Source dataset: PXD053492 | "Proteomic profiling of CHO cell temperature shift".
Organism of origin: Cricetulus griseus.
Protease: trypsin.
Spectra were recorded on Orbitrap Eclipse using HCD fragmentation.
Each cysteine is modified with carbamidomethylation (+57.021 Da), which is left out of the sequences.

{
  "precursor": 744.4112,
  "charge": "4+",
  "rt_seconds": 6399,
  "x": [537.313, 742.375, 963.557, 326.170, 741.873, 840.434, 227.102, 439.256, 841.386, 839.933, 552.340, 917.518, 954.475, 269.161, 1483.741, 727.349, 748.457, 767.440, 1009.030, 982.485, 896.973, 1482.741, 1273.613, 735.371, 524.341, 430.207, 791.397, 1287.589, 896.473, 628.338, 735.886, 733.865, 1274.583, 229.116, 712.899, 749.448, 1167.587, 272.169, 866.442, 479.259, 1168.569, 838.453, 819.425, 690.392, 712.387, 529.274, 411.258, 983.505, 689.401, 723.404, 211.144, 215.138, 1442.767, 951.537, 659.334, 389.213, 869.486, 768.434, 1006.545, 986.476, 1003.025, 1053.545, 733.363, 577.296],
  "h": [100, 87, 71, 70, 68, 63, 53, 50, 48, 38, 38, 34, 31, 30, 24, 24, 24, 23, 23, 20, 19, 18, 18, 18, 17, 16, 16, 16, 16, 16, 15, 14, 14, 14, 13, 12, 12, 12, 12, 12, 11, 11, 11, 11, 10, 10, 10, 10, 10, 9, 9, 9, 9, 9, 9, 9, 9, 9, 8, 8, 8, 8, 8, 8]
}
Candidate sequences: {"KPAAGLSAAPVPPAAAAPLLDLGSDSVPPAPR": 0.60, "none of these": 0.40}
Measured neutral mass: 2973.616 Da
Interpreted peaks: y5++ (269.161), y2 (272.169), internal-PLLD (439.256), internal-PPAAAA (479.259), y5 (537.313), internal-PLLDL (552.340), y31++++ (712.387), b17-NH3++ (712.899), y7 (723.404), b9 (767.440), y8 (838.453), b11 (963.557), y10 (982.485), y21++ (1006.545)